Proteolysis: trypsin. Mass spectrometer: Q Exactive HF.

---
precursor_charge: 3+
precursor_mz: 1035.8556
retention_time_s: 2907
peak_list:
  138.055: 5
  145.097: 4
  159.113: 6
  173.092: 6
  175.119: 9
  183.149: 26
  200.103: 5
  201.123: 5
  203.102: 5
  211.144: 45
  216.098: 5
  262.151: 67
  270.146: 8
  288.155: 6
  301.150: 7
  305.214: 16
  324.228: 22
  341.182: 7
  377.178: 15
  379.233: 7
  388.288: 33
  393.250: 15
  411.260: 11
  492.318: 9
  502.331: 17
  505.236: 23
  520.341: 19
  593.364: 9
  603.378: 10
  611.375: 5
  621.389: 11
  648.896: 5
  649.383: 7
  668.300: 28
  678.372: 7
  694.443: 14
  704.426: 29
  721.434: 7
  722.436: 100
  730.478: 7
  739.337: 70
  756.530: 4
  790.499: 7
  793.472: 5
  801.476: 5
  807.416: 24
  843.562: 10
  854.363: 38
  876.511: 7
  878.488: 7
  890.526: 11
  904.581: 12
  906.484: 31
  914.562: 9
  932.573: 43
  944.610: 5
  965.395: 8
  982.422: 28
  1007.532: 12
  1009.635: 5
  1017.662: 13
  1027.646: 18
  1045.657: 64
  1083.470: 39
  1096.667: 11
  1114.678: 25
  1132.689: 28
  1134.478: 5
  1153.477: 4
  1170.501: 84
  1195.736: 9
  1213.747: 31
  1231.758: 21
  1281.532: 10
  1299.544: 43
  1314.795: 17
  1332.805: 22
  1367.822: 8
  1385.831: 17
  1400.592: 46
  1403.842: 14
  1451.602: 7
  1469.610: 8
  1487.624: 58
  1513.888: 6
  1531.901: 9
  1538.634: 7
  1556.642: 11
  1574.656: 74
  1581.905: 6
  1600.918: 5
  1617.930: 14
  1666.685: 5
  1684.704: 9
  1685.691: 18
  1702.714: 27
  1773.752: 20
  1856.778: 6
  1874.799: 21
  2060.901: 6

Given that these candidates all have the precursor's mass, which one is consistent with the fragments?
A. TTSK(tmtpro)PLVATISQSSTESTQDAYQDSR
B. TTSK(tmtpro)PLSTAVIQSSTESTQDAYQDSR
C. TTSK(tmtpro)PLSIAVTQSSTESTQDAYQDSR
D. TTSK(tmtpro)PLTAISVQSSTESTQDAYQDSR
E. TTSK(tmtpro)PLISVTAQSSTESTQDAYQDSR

TTSK(tmtpro)PLISVTAQSSTESTQDAYQDSR, labeled E. How many b and y ions does each candidate match? 20 for A, 20 for B, 21 for C, 20 for D and 27 for E.

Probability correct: 99%
Interpreted peaks:
145.10  int(TA-CO)
173.09  int(TA)
175.12  y1
183.15  int(PL-CO)
200.10  int(AQ)
201.12  int(IS)
203.10  b2
211.14  int(PL)
216.10  int(QS)
262.15  y2
270.15  int(SVT-H2O)
288.16  int(SVT)
301.15  int(TAQ)
305.21  tag ion
324.23  int(PLI)
377.18  y3
411.26  int(PLIS)
502.33  int(SK(tmtpro)-H2O)
505.24  y4
520.34  int(SK(tmtpro))
603.38  int(TSK(tmtpro)-H2O)
611.38  int(PLISVT)
621.39  int(TSK(tmtpro))
668.30  y5
694.44  a4
704.43  b4-H2O
722.44  b4
730.48  int(SK(tmtpro)PL)
739.34  y6
756.53  int(K(tmtpro)PLI)
801.48  b5-H2O
854.36  y7
904.58  a6
914.56  b6-H2O
932.57  b6
965.40  y8-NH3
982.42  y8
1017.66  a7
1027.65  b7-H2O
1045.66  b7
1083.47  y9
1114.68  b8-H2O
1132.69  b8
1153.48  y10-NH3
1170.50  y10
1213.75  b9-H2O
1231.76  b9
1281.53  y11-H2O
1299.54  y11
1314.80  b10-H2O
1332.81  b10
1385.83  b11-H2O
1400.59  y12
1403.84  b11
1469.61  y13-H2O
1487.62  y13
1513.89  b12-H2O
1531.90  b12
1556.64  y14-H2O
1574.66  y14
1600.92  b13-H2O
1684.70  y15-H2O
1685.69  y15-NH3
1702.71  y15
1773.75  y16
1856.78  y17-H2O
1874.80  y17
2060.90  y19